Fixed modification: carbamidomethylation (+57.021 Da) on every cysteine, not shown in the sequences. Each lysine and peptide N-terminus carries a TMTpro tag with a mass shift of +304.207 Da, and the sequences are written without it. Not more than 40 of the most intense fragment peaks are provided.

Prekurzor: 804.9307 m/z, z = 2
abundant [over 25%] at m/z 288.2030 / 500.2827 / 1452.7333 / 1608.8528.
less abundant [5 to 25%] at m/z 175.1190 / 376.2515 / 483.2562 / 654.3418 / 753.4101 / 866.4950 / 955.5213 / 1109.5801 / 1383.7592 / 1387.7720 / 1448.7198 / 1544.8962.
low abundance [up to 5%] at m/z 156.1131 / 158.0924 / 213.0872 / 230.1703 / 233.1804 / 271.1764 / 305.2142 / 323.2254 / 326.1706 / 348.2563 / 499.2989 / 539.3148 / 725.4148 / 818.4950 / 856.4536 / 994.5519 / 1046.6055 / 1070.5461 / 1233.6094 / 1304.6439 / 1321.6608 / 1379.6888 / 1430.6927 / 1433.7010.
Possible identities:
1) AYDVLQDPDLR, probability 99%
Chemical formula: C65[13C]7H114N16[15N]2O23 | Calculated monoisotopic mass: 1607.8480 Da | Mass error: -0.7 ppm | Matched intensity: 76% | Bond coverage: 9 of 10 | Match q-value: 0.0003 | Protein match: Glutaredoxin-related protein 5, mitochondrial (GLRX5, A0A9F2NVI1) | Position in protein: 88-98 | Residues the ladder does not order: P8-D9
Explained peaks: 158.0924 -> y1-NH3+, 175.1190 -> y1+, 213.0872 -> DP internal, 271.1764 -> y2-NH3+, 288.2030 -> y2+, 305.2142 -> tag ion, 326.1706 -> PDL internal, 348.2563 -> a1+, 376.2515 -> b1+, 483.2562 -> y4-NH3+, 500.2827 -> y4+, 539.3148 -> b2+, 654.3418 -> b3+, 725.4148 -> a4+, 753.4101 -> b4+, 856.4536 -> y7+, 866.4950 -> b5+, 955.5213 -> y8+, 994.5519 -> b6+, 1070.5461 -> y9+, 1109.5801 -> b7+, 1233.6094 -> y10+, 1304.6439 -> b9-NH3+, 1321.6608 -> b9+, 1608.8528 -> p+

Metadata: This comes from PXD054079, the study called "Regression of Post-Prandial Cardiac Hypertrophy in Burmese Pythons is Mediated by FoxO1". Sample from Python bivittatus. Sample conditions: material: heart ventricle tissue; mixed: pooled feeding timepoints (TMT multiplex). Peptides were produced with trypsin as the protease. Measurements were performed with Q Exactive HF-X as the instrument. Charge deconvolution was applied to those fragments whose charge was readable.